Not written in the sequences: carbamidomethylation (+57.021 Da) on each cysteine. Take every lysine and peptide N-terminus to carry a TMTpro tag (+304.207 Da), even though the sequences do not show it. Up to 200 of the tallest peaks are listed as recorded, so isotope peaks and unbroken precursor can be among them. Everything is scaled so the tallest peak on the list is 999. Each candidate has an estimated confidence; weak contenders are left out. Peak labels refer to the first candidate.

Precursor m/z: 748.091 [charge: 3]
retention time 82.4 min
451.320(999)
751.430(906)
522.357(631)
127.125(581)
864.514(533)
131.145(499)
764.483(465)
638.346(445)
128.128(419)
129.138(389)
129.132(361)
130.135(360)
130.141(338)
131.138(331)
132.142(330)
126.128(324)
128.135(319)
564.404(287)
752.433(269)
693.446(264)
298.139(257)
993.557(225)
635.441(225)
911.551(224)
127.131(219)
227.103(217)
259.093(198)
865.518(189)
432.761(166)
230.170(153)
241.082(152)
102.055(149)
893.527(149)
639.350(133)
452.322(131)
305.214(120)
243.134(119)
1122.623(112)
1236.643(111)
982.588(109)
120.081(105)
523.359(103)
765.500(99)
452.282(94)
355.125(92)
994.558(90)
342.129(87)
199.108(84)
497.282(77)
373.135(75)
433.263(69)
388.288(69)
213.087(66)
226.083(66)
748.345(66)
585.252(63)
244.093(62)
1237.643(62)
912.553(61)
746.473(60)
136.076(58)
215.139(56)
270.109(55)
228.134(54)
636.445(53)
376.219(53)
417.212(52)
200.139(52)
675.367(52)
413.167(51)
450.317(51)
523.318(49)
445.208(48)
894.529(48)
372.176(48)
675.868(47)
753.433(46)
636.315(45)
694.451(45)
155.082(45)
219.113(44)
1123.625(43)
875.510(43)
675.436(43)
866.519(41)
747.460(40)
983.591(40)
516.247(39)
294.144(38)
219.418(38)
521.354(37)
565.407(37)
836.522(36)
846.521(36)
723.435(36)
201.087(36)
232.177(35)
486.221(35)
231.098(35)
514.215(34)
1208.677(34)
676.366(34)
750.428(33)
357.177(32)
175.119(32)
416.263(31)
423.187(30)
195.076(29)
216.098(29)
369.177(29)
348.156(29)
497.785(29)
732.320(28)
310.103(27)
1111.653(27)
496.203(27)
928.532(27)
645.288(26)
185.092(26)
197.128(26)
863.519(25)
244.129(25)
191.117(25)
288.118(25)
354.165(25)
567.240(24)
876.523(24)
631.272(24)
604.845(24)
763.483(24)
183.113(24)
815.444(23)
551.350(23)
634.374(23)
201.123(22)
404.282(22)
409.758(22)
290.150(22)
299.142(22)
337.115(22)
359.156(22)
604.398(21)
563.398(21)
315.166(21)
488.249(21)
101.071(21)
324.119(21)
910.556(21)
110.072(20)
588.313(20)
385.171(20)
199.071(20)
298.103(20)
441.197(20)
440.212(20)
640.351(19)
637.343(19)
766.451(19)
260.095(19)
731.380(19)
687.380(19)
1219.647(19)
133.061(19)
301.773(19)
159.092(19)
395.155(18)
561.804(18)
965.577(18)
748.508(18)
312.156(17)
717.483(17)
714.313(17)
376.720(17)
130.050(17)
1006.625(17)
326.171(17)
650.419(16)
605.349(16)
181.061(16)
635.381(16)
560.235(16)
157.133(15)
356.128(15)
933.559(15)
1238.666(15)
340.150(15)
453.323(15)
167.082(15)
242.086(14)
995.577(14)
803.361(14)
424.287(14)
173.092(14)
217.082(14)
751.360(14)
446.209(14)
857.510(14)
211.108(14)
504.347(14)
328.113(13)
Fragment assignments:
- 451.320: y(1)
- 522.357: y(2)
- 635.441: y(3)
- 764.483: y(4)
- 893.527: y(5)
- 452.282: b(1)
- 523.318: b(2)
- 638.346: b(3)
- 751.430: b(4)
- 864.514: b(5)
- 993.557: b(6)
- 1236.643: b(8)
- 504.347: y(2)-H2O
- 746.473: y(4)-H2O
- 875.510: y(5)-H2O
- 424.287: a(1)
- 723.435: a(4)
- 836.522: a(5)
- 200.139: int(NI-CO)
- 215.139: int(IE-CO)
- 216.098: int(EN-CO)
- 226.083: int(EN-H2O)
- 228.134: int(NI)
- 231.098: int(EE-CO)
- 241.082: int(EE-H2O)
- 243.134: int(IE)
- 244.093: int(EN)
- 259.093: int(EE)
- 354.165: int(IEE-H2O)
- 355.125: int(EEN-H2O)
- 357.177: int(ENI)
- 372.176: int(IEE)
- 373.135: int(EEN)
- 486.221: int(IEEN)
- 102.055: immonium E
- 120.081: immonium F
- 305.214: intact tag
- 126.128: reporter ion
- 127.125: reporter ion
- 127.131: reporter ion
- 128.128: reporter ion
- 128.135: reporter ion
- 129.132: reporter ion
- 129.138: reporter ion
- 130.135: reporter ion
- 130.141: reporter ion
- 131.138: reporter ion
- 131.145: reporter ion
- 132.142: reporter ion
- 242.086: int(EE-H2O) 13C
- 260.095: int(EE) 13C
- 356.128: int(EEN-H2O) 13C
- 452.322: y(1) 13C
- 453.323: y(1) 13C2
- 523.359: y(2) 13C
- 636.445: y(3) 13C
- 639.350: b(3) 13C
- 640.351: b(3) 13C2
- 752.433: b(4) 13C
- 753.433: b(4) 13C2
- 865.518: b(5) 13C
- 866.519: b(5) 13C2
- 894.529: y(5) 13C
- 994.558: b(6) 13C
- 1237.643: b(8) 13C
Rank 1: FADLIEENIEELAK [high, 99%]
Formula: C89[13C]14H166N18[15N]4O32
Calculated monoisotopic mass: 2241.2390 Da
Bond coverage: 12 of 13
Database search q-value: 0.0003
Neutral mass: 2241.251 Da

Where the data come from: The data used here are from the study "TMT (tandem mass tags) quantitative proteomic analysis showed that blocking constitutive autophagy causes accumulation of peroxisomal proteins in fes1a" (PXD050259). Organism(s): Arabidopsis thaliana. Conditions of this sample: material: seedlings; medium: MS solid medium. Proteins were subjected to digestion with trypsin. Acquisition details: instrument Q Exactive HF, fragmentation HCD.